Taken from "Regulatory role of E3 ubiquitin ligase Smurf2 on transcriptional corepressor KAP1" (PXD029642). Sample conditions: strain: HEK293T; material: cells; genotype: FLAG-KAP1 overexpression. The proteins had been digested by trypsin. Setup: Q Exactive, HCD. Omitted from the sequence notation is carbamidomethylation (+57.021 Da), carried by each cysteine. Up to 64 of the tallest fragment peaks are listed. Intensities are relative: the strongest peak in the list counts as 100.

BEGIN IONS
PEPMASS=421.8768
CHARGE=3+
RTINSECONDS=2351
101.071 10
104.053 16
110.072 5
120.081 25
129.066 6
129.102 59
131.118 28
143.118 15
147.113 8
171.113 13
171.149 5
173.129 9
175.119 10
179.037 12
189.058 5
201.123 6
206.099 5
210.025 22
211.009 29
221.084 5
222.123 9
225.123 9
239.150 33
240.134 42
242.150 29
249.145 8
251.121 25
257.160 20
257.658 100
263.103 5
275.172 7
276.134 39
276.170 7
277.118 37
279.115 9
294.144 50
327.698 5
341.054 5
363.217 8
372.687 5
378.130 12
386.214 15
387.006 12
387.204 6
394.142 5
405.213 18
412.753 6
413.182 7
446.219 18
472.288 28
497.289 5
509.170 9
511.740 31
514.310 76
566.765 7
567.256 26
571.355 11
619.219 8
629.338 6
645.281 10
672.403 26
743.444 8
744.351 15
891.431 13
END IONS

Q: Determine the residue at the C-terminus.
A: Lysine, K.

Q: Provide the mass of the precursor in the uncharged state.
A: 1262.609 Da, found by subtracting 1.00728 from the m/z and multiplying the difference by 3.

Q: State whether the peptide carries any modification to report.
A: No, nothing to report.

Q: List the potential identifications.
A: LQMFDDPRNK
ID confidence: high
Next best: none

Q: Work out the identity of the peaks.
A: 101.071 is immonium Q | 104.053 is immonium M | 120.081 is immonium F | 129.102 is y1-18 | 147.113 is y1 | 225.123 is b2-17 | 242.150 is b2 | 249.145 is y4-17^2 | 257.658 is y4^2 | 372.687 is y6^2 | 378.130 is internal-FDD | 394.142 is internal-MFD | 446.219 is y7^2 | 509.170 is internal-MFDD | 511.740 is y8^2 | 514.310 is y4 | 566.765 is y9-18^2 | 567.256 is y9-17^2 | 629.338 is y5 | 891.431 is y7

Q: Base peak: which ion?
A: m/z 257.658 corresponds to y4^2, i.e. the last 4 residues (PRNK), charge 2+.

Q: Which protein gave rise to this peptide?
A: Kinesin-like protein KIF11 (KIF11, P52732), residues 182 to 191.

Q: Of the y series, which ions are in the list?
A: y1, y4, y5, y6, y7 and y8.

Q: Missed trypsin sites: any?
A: n = 1; after R8.